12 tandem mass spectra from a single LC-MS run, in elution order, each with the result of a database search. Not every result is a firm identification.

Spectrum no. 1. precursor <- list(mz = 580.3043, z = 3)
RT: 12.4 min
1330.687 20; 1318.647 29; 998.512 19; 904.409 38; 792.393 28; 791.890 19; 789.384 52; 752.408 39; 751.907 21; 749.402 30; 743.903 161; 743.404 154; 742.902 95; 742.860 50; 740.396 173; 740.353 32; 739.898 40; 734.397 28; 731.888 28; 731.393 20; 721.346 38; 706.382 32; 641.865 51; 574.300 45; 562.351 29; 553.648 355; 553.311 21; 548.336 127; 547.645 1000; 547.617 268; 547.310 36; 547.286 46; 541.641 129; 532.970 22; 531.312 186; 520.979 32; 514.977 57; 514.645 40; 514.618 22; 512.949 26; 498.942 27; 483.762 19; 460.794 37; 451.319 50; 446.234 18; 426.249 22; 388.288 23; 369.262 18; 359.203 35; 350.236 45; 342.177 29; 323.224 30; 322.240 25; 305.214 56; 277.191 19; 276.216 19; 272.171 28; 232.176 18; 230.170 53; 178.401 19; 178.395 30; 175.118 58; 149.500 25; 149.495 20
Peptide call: [TMTpro]-K[TMTpro]GGS[Phospho]TSSSPSR (prob. 98%)
Labelled peaks: 547.645 = precursor-H3PO4 3+ | 175.118 = y1 | 305.214 = cleaved tag | 641.865 = b8-H3PO4 2+ | 574.300 = precursor-H2O 3+ | 904.409 = y10-H3PO4 | 721.346 = y7 | 460.794 = b4-H3PO4 2+ | 359.203 = y3 | 342.177 = y3-NH3 | 369.262 = b1 2+ | 446.234 = y4

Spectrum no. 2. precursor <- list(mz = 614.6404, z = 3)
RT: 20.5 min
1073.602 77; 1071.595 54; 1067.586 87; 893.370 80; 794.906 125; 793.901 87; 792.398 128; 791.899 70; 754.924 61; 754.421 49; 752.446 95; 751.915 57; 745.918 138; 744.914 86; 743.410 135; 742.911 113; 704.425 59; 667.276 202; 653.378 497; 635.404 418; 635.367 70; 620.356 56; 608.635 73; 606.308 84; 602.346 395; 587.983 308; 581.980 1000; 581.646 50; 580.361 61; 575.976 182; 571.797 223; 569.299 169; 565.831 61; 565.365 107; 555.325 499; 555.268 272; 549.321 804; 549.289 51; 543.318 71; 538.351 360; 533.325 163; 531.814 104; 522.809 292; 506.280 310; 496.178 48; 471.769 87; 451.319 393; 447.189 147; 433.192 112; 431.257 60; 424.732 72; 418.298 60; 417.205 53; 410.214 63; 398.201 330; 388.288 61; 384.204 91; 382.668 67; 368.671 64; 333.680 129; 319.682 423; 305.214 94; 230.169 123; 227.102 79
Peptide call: [TMTpro]-LDS[Phospho]PSRS[Phospho]PSK[TMTpro] (prob. 95%)
Labelled peaks: 581.980 = precursor-H3PO4 3+ | 635.404 = y3 | 602.346 = b3-H3PO4 | 451.319 = y1 | 538.351 = y2 | 522.809 = y7-H3PO4 2+ | 555.268 = b7-H3PO4 2+ | 571.797 = y7 2+ | 533.325 = b2 | 305.214 = cleaved tag | 471.769 = b6-H3PO4 2+ | 606.308 = y8-H3PO4 2+ | 608.635 = precursor-H2O 3+ | 418.298 = b1 | 704.425 = y4-H3PO4

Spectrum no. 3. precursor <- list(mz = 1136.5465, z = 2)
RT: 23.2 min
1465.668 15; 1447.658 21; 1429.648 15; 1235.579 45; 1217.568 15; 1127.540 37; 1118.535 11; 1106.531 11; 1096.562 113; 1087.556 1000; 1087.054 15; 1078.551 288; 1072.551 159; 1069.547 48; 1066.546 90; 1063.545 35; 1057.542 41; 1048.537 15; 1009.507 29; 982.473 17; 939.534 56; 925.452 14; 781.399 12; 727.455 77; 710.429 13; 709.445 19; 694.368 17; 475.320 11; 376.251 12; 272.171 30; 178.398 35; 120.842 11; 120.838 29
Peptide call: [TMTpro]-SSSQSGSGPSS[Phospho]PDSVLRPR (prob. 85%); else another sequence or form (prob. 15%)
Labelled peaks: 1087.556 = precursor-H3PO4 2+ | 727.455 = y6 | 939.534 = y8 | 1235.579 = b11-H3PO4 | 1127.540 = precursor-H2O 2+ | 272.171 = y2 | 1447.658 = b13-H3PO4 | 709.445 = y6-H2O | 982.473 = b8 | 694.368 = b4 | 925.452 = b7 | 710.429 = y6-NH3 | 781.399 = b5 | 1106.531 = y9

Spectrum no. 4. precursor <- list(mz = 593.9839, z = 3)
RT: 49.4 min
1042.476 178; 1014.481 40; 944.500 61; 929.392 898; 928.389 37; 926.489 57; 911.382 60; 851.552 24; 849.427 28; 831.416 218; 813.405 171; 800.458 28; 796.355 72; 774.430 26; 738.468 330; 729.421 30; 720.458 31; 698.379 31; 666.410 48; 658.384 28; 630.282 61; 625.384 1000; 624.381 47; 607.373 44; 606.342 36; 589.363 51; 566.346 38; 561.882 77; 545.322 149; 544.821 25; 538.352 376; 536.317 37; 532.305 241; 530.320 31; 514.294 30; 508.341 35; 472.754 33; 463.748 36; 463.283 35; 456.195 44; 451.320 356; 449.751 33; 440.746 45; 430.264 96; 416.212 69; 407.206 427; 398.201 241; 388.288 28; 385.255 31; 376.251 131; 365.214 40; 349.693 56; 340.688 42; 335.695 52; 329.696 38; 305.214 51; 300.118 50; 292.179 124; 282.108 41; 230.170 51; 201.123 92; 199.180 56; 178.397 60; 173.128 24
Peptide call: [TMTpro]-ASS[Phospho]PSDIISSK[TMTpro] (prob. 98%)
Labelled peaks: 625.384 = y3 | 929.392 = b6 | 538.352 = y2 | 451.320 = y1 | 738.468 = y4 | 532.305 = b3-H3PO4 | 831.416 = b6-H3PO4 | 1042.476 = b7 | 376.251 = b1 | 201.123 = int IS | 796.355 = b5-H2O | 944.500 = b7-H3PO4 | 630.282 = b3 | 911.382 = b6-H2O | 305.214 = cleaved tag | 300.118 = int PSD | 607.373 = y3-H2O | 282.108 = int PSD-H2O | 1014.481 = a7 | 463.283 = b2 | 720.458 = y4-H2O | 851.552 = y5 | 173.128 = int IS-CO

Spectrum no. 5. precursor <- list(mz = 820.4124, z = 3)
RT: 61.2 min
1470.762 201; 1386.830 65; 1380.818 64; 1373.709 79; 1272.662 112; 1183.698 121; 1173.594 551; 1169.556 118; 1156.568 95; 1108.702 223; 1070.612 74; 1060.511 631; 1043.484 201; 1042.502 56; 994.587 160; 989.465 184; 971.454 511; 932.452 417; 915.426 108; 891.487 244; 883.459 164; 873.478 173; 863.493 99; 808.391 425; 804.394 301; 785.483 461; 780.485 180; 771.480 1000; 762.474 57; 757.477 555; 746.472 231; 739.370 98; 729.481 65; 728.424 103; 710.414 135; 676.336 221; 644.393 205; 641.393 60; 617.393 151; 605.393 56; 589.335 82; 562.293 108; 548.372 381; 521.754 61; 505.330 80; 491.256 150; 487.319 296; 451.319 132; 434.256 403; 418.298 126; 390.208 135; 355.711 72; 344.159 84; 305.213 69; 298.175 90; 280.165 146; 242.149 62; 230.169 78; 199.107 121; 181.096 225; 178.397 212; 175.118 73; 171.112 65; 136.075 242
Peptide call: [TMTpro]-LS[Phospho]PGSYPTVIQQQNATSQR (prob. 99%)
Labelled peaks: 1060.511 = y9 | 1173.594 = y10 | 971.454 = b6-H2O | 808.391 = b5-H2O | 932.452 = y8 | 804.394 = y7 | 487.319 = b2-H3PO4 | 891.487 = b6-H3PO4 | 136.075 = immonium Y | 181.096 = int PT-H2O | 676.336 = y6 | 1043.484 = y9-NH3 | 1470.762 = y13 | 989.465 = b6 | 491.256 = y4 | 280.165 = int PTV-H2O | 390.208 = y3 | 418.298 = b1 | 199.107 = int PT | 1169.556 = b8-H2O | 1272.662 = y11 | 562.293 = y5 | 915.426 = y8-NH3 | 728.424 = b5-H3PO4 | 739.370 = b4 | 1156.568 = y10-NH3 | 298.175 = int PTV | 1373.709 = y12 | 175.118 = y1 | 305.213 = cleaved tag | 171.112 = int PT-CO | 242.149 = int IQ | 521.754 = y9-H2O 2+ | 641.393 = b4-H3PO4 | 1042.502 = y9-H2O

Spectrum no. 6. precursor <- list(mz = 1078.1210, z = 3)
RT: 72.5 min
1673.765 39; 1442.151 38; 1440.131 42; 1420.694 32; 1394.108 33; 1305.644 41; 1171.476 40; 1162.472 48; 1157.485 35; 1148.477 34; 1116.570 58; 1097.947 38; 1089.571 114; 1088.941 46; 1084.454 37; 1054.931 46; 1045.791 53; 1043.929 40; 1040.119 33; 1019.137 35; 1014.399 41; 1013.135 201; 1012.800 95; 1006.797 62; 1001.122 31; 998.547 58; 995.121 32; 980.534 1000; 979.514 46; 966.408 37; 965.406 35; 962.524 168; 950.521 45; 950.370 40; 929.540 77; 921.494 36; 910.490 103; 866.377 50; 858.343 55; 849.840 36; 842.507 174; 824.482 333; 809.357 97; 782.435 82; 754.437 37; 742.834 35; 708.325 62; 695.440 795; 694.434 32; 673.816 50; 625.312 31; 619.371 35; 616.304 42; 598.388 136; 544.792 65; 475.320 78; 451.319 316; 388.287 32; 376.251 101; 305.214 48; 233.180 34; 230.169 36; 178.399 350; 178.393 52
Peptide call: [TMTpro]-AVSGYQS[Phospho]HDDSS[Phospho]DNSEC[Carbamidomethyl]SFPFK[TMTpro] (prob. 50%); else [TMTpro]-AVSGYQS[Phospho]HDDS[Phospho]SDNSEC[Carbamidomethyl]SFPFK[TMTpro] (prob. 45%)
The fragments leave the site open.
Labelled peaks (best match): 695.440 = y3 | 451.319 = y1 | 842.507 = y4 | 598.388 = y2 | 1089.571 = y6 | 910.490 = b6 | 376.251 = b1 | 782.435 = b5 | 475.320 = b2 | 929.540 = y5 | 1116.570 = b8-H3PO4 | 858.343 = b13-H3PO4 2+ | 673.816 = b10-H3PO4 2+ | 305.214 = cleaved tag | 979.514 = b7-H3PO4 | 616.304 = b9-H3PO4 2+ | 1305.644 = y8 | 754.437 = a5 | 619.371 = b4

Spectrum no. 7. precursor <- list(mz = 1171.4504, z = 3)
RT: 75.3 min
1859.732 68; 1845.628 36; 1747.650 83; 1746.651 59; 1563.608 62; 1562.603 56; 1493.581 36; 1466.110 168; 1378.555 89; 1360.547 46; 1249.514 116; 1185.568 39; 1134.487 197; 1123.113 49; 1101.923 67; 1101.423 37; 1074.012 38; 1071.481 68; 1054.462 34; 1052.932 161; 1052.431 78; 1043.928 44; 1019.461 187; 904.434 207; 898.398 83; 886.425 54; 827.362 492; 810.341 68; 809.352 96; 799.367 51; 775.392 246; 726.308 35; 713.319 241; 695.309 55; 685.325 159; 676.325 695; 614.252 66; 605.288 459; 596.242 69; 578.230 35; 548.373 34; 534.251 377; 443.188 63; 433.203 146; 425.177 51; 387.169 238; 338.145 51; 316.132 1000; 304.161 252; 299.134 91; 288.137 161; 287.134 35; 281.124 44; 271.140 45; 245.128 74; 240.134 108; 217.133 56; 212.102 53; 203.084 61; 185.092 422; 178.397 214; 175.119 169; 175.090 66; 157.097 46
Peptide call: [Acetyl]-AAMAPGGS[Phospho]GSGGGVNPFLSDS[Phospho]DEDDDEVAATEER (prob. 30%); else [Acetyl]-AAMAPGGSGSGGGVNPFLS[Phospho]DS[Phospho]DEDDDEVAATEER (prob. 25%); else [Acetyl]-AAMAPGGSGS[Phospho]GGGVNPFLSDS[Phospho]DEDDDEVAATEER (prob. 20%); else [Acetyl]-AAMAPGGS[Phospho]GSGGGVNPFLS[Phospho]DSDEDDDEVAATEER (prob. 10%)
The fragments leave the site open.
Labelled peaks (best match): 316.132 = b3 | 676.325 = y6 | 605.288 = y5 | 185.092 = b2 | 534.251 = y4 | 304.161 = y2 | 775.392 = y7 | 387.169 = b4 | 904.434 = y8 | 1134.487 = y10 | 1019.461 = y9 | 175.119 = y1 | 288.137 = a3 | 433.203 = y3 | 1249.514 = y11 | 1378.555 = y12 | 245.128 = int PF | 1101.923 = y19-NH3 2+ | 175.090 = int AM-CO | 1563.608 = y14-H3PO4 isotope | 203.084 = int AM | 217.133 = int PF-CO | 1562.603 = y14-H3PO4 | 886.425 = y8-H2O | 212.102 = int NP | 1360.547 = y12-H2O | 157.097 = a2 | 271.140 = int GVN | 1101.423 = y19-H2O 2+ | 1493.581 = y13 | 1845.628 = y16-NH3 | 287.134 = y2-NH3

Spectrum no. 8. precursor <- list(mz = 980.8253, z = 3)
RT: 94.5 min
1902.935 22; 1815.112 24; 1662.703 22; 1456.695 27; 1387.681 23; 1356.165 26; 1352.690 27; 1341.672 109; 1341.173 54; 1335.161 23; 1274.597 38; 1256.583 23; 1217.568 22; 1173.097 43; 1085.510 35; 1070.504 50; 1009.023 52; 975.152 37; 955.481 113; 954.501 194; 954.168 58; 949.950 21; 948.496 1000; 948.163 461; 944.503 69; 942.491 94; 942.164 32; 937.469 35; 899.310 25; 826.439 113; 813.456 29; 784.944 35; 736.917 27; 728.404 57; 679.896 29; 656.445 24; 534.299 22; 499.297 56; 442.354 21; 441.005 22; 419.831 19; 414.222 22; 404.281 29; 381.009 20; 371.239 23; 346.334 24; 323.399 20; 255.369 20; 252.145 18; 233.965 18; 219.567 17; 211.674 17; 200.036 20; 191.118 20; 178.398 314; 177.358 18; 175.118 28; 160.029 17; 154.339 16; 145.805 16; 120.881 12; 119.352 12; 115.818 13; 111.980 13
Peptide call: [TMTpro]-VLRPPGGGSNFS[Phospho]LGFDEPTEQPVR (prob. 85%); else [TMTpro]-VLRPPGGGS[Phospho]NFSLGFDEPTEQPVR (prob. 10%)
The fragments leave the site open.
Labelled peaks (best match): 948.496 = precursor-H3PO4 3+ isotope | 948.163 = precursor-H3PO4 3+ | 826.439 = y7 | 955.481 = y8 | 944.503 = b16-H3PO4 2+ | 728.404 = b12-H3PO4 2+ | 499.297 = y4 | 1009.023 = b17-H3PO4 2+ | 1070.504 = y9 | 1274.597 = y11 | 975.152 = precursor-NH3 3+ | 1085.510 = y21-H3PO4 2+ | 784.944 = b13-H3PO4 2+ | 937.469 = y8-H2O | 813.456 = b14-H3PO4 2+ | 404.281 = b1 | 175.118 = y1 | 1456.695 = y13-H3PO4 | 656.445 = b3-NH3 | 1387.681 = y12 | 1256.583 = y11-H2O | 371.239 = y3 | 1217.568 = y10

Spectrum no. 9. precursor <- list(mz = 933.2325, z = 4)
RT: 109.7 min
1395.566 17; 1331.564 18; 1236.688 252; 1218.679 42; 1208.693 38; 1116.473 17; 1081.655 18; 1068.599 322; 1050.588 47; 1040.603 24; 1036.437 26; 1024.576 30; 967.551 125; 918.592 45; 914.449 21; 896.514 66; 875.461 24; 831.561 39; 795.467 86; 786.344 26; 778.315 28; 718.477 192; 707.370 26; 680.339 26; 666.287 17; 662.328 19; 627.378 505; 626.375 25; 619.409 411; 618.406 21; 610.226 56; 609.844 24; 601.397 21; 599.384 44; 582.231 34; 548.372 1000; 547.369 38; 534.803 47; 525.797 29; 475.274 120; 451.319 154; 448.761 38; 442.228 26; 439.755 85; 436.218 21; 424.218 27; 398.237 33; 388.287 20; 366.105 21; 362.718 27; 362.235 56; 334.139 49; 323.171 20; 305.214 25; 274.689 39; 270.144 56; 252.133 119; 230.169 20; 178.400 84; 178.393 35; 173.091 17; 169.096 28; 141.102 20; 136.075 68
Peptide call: [TMTpro]-GPPAPATATPAPTS[Phospho]PFPSATAGSMTYSLVAPK[TMTpro] (prob. 50%); else [TMTpro]-GPPAPATATPAPTSPFPSATAGS[Phospho]MTYSLVAPK[TMTpro] (prob. 10%); else [TMTpro]-GPPAPATATPAPTSPFPS[Phospho]ATAGSMTYSLVAPK[TMTpro] (prob. 10%); else [TMTpro]-GPPAPATATPAPT[Phospho]SPFPSATAGSMTYSLVAPK[TMTpro] (prob. 5%); else another sequence or form (prob. 25%)
The fragments leave the site open.
Labelled peaks (best match): 548.372 = y2 | 627.378 = b4 | 619.409 = y3 | 1068.599 = b9 | 1236.688 = b11 | 718.477 = y4 | 451.319 = y1 | 967.551 = b8 | 252.133 = int PAT-H2O | 795.467 = b6 | 136.075 = immonium Y | 896.514 = b7 | 610.226 = int PTS[Phospho]PF | 362.235 = b1 | 270.144 = int PAT | 1050.588 = b9-H2O | 918.592 = y6 | 599.384 = a4 | 1218.679 = b11-H2O | 831.561 = y5 | 274.689 = y2 2+ | 1208.693 = a11 | 169.096 = int PA | 442.228 = int PATAT | 305.214 = cleaved tag | 1040.603 = a9 | 601.397 = y3-H2O | 366.105 = int PTS[Phospho] | 141.102 = int PA-CO | 1081.655 = y7 | 173.091 = int AT

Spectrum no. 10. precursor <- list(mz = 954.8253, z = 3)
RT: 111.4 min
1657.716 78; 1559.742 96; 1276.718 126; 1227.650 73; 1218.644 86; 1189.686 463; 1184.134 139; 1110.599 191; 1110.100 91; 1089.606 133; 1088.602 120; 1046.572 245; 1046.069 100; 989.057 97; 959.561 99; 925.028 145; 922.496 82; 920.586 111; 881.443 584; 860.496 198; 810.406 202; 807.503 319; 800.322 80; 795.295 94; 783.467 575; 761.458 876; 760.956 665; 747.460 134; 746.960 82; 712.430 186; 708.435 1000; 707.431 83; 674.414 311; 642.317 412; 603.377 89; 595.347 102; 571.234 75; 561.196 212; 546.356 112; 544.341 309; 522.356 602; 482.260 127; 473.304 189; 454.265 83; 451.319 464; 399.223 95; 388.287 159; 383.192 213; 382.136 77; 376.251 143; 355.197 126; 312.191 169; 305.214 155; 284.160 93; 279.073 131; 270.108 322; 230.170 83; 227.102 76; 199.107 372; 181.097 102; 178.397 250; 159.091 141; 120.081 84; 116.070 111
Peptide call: [TMTpro]-AGLGAWVEK[TMTpro]PTEQDQFSLT[Phospho]P (prob. 98%)
Labelled peaks: 761.458 = b9 2+ isotope | 760.956 = b9 2+ | 199.107 = y2-H3PO4 | 674.414 = b5 | 1046.572 = b14 2+ isotope | 860.496 = b6 | 1110.599 = b15 2+ isotope | 312.191 = y3-H3PO4 | 305.214 = cleaved tag | 376.251 = b1 | 159.091 = immonium W | 1089.606 = b8 isotope | 279.073 = y2-H2O | 1088.602 = b8 | 546.356 = b3 | 116.070 = y1 | 1046.069 = b14 2+ | 959.561 = b7 | 399.223 = y4-H3PO4 | 1110.100 = b15 2+ | 603.377 = b4 | 1218.644 = b17-NH3 2+ | 120.081 = immonium F | 382.136 = int SLT[Phospho] | 571.234 = int PTEQD

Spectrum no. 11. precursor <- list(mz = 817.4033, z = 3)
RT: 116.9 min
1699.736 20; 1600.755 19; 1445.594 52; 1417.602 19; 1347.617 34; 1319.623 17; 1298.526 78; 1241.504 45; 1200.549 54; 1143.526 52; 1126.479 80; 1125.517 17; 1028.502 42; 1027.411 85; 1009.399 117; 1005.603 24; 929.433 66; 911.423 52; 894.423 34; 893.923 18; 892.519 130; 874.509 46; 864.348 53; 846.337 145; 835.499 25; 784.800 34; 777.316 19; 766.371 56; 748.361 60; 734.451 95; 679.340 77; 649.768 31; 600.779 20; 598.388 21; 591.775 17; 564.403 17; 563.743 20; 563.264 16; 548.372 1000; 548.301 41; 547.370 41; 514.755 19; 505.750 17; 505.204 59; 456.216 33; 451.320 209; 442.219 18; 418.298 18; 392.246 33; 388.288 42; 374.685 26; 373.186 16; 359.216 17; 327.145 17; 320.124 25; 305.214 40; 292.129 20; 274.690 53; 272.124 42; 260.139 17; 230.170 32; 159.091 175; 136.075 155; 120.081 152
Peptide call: [TMTpro]-SSS[Phospho]MSYVDGFIGTWPK[TMTpro] (prob. 50%); else [TMTpro]-SS[Phospho]SMSYVDGFIGTWPK[TMTpro] (prob. 45%)
The fragments leave the site open.
Labelled peaks (best match): 548.372 = y2 | 451.320 = y1 | 159.091 = immonium W | 136.075 = immonium Y | 120.081 = immonium F | 846.337 = b5-H2O | 892.519 = y5 | 1009.399 = b6-H2O | 734.451 = y3 | 1027.411 = b6 | 1126.479 = b7 | 1298.526 = b9 | 679.340 = b4-H3PO4 | 929.433 = b6-H3PO4 | 766.371 = b5-H3PO4 | 1200.549 = b9-H3PO4 | 864.348 = b5 | 274.690 = y2 2+ | 1445.594 = b10 | 1143.526 = b8-H3PO4 | 874.509 = y5-H2O | 1241.504 = b8 | 272.124 = int VDG | 1028.502 = b7-H3PO4 | 548.301 = b3-H3PO4 | 305.214 = cleaved tag | 1347.617 = b10-H3PO4 | 392.246 = b1 | 320.124 = int DGF | 835.499 = y4 | 1005.603 = y6 | 1417.602 = a10 | 777.316 = b4 | 359.216 = y3-NH3 2+

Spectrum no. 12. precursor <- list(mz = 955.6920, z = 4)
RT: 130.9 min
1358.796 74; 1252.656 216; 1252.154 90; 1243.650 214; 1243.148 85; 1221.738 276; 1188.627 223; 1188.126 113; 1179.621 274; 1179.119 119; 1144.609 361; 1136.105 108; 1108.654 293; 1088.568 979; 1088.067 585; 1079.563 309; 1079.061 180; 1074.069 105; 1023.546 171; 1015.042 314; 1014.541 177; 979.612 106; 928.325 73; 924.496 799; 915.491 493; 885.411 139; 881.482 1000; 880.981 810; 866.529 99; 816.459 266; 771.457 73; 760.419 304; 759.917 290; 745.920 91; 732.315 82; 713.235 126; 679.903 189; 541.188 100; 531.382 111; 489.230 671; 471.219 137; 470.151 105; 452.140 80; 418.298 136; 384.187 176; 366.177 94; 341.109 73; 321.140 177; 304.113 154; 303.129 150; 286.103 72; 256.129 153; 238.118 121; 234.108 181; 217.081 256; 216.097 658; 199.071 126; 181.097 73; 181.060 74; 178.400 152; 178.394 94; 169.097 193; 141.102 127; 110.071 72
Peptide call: [TMTpro]-LITSFLELHC[Carbamidomethyl]LESPTELSQS[Phospho]SDSEAGDPASQS (prob. 25%); else [TMTpro]-LITSFLELHC[Carbamidomethyl]LESPTELSQSS[Phospho]DSEAGDPASQS (prob. 25%); else [TMTpro]-LITSFLELHC[Carbamidomethyl]LESPTELSQSSDS[Phospho]EAGDPASQS (prob. 25%); else [TMTpro]-LITSFLELHC[Carbamidomethyl]LES[Phospho]PTELSQSSDSEAGDPASQS (prob. 10%)
The fragments leave the site open.
Labelled peaks (best match): 881.482 = b12 2+ isotope | 1088.568 = b16 2+ isotope | 880.981 = b12 2+ | 924.496 = b13 2+ | 489.230 = y5 | 216.097 = y2-H2O | 1088.067 = b16 2+ | 915.491 = b13-H2O 2+ | 1144.609 = b17 2+ | 1015.042 = b15-H2O 2+ isotope | 1079.563 = b16-H2O 2+ isotope | 760.419 = b10 2+ isotope | 1108.654 = b7 | 759.917 = b10 2+ | 1221.738 = b8 | 1179.621 = b18-H2O 2+ isotope | 816.459 = b11 2+ | 217.081 = y2-NH3 | 1188.627 = b18 2+ isotope | 1252.656 = b19 2+ isotope | 1243.650 = b19-NH3 2+ | 169.097 = int PA | 679.903 = b9 2+ | 234.108 = y2 | 1079.061 = b16-H2O 2+ | 321.140 = y3 | 1014.541 = b15-H2O 2+ | 384.187 = int PASQ | 1023.546 = b15 2+ | 304.113 = y3-NH3 | 256.129 = int PAS | 303.129 = y3-H2O | 471.219 = y5-H2O | 418.298 = b1 | 141.102 = int PA-CO | 238.118 = int PAS-H2O | 1179.119 = b18-H2O 2+ | 1188.126 = b18 2+ | 531.382 = b2 | 979.612 = b6 | 866.529 = b5 | 1252.154 = b19 2+ | 1243.148 = b19-H2O 2+ | 732.315 = y8 | 1358.796 = b9 | 110.071 = immonium H

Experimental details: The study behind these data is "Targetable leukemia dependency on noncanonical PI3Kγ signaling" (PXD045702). Source species: Homo sapiens. Experimental condition: extract: phosphopeptide enrichment (Fe-NTA). The protease here was trypsin. Run on Orbitrap Fusion Lumos, fragmented with HCD.